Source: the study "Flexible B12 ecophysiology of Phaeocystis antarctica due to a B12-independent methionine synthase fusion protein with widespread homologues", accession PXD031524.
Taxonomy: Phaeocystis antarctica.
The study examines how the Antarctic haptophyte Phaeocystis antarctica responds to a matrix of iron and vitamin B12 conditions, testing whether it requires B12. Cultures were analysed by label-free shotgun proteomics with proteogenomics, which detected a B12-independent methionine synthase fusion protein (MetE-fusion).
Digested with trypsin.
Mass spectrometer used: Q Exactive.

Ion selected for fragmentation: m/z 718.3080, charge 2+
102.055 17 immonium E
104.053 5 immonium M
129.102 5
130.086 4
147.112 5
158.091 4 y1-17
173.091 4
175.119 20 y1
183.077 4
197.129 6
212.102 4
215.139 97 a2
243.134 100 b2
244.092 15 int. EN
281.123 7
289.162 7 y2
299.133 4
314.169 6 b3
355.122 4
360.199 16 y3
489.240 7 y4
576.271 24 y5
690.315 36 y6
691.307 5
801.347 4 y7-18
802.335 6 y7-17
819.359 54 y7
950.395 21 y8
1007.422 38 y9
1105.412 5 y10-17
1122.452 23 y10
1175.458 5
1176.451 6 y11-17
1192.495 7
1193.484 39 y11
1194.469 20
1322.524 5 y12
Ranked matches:
#1 LEAN[Deamidated]GMENSEANR, secure
Elemental formula: C55H90N18O25S; Monoisotopic mass: 1434.6045 Da; Cleavages seen: 12 of 12; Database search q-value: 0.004; Source protein: Fructose-bisphosphate aldolase (PANT1444_LOCUS15377, A0A7S0EZV7); Observed mass: 1434.601 Da